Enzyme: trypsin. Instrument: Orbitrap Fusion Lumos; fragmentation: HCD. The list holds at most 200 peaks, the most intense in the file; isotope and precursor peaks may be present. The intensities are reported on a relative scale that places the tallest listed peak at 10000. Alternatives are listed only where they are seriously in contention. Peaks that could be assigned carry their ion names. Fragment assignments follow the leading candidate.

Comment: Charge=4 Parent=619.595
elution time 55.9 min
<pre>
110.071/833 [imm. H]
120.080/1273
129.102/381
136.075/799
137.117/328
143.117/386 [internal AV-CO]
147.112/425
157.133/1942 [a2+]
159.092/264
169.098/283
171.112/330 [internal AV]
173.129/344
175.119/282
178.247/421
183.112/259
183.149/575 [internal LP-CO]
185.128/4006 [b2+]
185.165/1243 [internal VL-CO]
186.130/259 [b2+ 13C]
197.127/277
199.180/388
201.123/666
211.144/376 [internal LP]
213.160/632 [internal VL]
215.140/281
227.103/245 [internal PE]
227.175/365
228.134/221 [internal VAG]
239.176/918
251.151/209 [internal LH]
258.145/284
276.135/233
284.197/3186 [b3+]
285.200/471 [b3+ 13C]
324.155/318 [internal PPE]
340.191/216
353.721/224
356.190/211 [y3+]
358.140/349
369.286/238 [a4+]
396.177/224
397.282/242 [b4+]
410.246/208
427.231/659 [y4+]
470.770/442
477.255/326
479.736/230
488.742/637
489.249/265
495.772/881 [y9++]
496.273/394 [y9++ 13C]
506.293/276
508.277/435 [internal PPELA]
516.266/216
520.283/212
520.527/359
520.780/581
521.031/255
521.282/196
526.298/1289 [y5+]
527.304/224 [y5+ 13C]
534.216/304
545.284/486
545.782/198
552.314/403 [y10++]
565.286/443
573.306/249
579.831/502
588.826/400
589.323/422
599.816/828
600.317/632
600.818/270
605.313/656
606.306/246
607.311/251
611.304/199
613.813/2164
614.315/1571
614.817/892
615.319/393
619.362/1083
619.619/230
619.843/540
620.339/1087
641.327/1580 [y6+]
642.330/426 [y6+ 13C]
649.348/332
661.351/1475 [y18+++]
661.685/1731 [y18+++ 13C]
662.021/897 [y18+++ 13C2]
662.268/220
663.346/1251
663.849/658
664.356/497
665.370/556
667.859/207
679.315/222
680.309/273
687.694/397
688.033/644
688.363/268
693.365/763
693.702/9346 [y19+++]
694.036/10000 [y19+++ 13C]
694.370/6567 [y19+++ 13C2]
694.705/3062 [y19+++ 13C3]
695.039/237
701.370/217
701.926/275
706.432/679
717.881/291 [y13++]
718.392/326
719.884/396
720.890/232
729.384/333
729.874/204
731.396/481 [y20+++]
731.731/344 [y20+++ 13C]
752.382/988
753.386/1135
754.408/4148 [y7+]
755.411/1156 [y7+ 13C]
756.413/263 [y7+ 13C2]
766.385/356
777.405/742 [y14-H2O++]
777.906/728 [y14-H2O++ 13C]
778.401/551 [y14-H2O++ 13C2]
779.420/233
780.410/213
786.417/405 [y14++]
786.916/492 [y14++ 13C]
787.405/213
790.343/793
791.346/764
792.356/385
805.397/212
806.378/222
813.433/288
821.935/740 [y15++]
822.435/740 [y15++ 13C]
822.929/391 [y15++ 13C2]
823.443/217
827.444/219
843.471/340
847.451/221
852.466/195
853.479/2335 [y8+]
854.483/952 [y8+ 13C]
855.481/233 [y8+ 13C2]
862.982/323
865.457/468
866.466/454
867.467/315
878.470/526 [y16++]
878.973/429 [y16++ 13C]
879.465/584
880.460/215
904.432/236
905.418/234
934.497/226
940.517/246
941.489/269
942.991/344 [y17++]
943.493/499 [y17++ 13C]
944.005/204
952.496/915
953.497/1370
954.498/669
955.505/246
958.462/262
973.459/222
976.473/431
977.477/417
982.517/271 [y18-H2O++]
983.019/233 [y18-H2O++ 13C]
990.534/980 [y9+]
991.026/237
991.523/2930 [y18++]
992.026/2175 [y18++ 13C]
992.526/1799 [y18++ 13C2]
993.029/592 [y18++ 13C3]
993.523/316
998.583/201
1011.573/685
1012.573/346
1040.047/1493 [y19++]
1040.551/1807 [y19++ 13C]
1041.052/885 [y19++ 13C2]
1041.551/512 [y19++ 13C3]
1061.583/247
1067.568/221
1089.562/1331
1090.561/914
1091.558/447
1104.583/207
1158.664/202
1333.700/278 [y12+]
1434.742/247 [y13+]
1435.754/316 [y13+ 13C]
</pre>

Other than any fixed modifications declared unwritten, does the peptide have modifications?
Yes, namely a heavy SILAC label on R23.

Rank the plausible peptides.
LAVLPPELAHTTELHVLDVAGNR[Label:13C(6)15N(4)]
Est. probability: 0.99
Other possibilities: none

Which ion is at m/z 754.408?
What appears at m/z 754.408 is y7+, namely the last 7 residues (LDVAGNR), charge 1+.

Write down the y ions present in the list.
y3, y4, y5, y6, y7, y8, y9, y10, y12, y13, y14, y15, y16, y17, y18, y19 and y20.

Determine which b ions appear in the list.
b2, b3 and b4.

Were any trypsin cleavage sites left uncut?
No, none.